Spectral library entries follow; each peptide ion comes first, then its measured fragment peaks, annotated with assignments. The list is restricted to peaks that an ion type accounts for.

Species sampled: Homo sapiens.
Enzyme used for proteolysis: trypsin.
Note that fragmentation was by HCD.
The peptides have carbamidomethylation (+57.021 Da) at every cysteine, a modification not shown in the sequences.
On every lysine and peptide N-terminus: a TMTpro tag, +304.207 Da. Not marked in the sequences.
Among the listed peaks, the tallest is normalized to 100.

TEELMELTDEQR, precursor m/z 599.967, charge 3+
112.087	2	immonium R-NH3
158.092	5	y1-NH3
175.119	17	y1
197.128	4	internal-LT-H2O
215.139	6	internal-LT
217.082	5	internal-TD
233.095	5	internal-ME-CO
261.090	9	internal-ME
286.151	6	y2-NH3
303.177	20	y2
305.215	4	tag ion
406.263	7	b1
414.209	4	y3-H2O
432.219	22	y3
507.309	2	a2
535.306	23	b2
547.246	18	y4
631.266	2	y5-NH3
636.352	13	a3
648.293	40	y5
664.348	100	b3
743.366	4	y6-H2O
744.355	3	y6-NH3
749.437	12	a4
759.420	3	b4-H2O
761.377	31	y6
777.431	67	b4
872.409	10	y7-H2O
890.419	28	y7
908.472	14	b5
1021.459	12	y8
1037.514	10	b6
Conf.: 0.99

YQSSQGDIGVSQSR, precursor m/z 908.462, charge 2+
136.075	4	immonium Y
158.092	4	y1-NH3
175.118	13	y1
198.087	3	internal-QS-H2O
216.097	7	internal-QS
245.123	3	y2-NH3
262.151	4	y2
305.215	12	tag ion
440.284	16	a1
460.213	4	y4-NH3
468.279	21	b1
477.242	9	y4
568.343	4	a2
576.305	3	y5
596.337	13	b2
633.329	14	y6
683.368	11	b3
746.413	100	y7
770.402	4	b4
844.419	3	y8-NH3
898.453	4	b5
899.454	11	precursor-H2O^2
918.461	9	y9
1029.493	4	y10-NH3
1046.512	6	y10
1070.508	24	b7
1133.544	9	y11
1183.576	4	b8
1220.577	15	y12
1240.603	6	b9
1330.628	3	y13-H2O
1331.613	6	y13-NH3
1339.662	4	b10
1348.645	14	y13
Conf.: 0.99

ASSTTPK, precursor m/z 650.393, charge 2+
305.215	28	tag ion
348.258	9	a1
376.253	25	b1
451.321	53	y1
463.285	25	b2
548.373	100	y2
550.315	14	b3
633.354	7	b4-H2O
641.385	7	precursor-H2O^2
724.419	8	a5
734.399	14	b5-H2O
750.469	9	y4
752.412	51	b5
837.499	8	y5
924.537	16	y6
Conf.: 0.98

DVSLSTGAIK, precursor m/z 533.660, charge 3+
230.114	6	internal-TGA
305.215	24	tag ion
420.242	32	b1
451.321	100	y1
519.310	25	b2
564.404	37	y2
588.331	39	b3-H2O
606.342	64	b3
635.441	9	y3
691.431	5	a4
692.466	12	y4
701.413	7	b4-H2O
719.425	23	b4
776.477	11	y5-NH3
788.449	11	b5-H2O
806.461	6	b5
807.461	6	b5 M+1
964.524	4	b7
Conf.: 0.99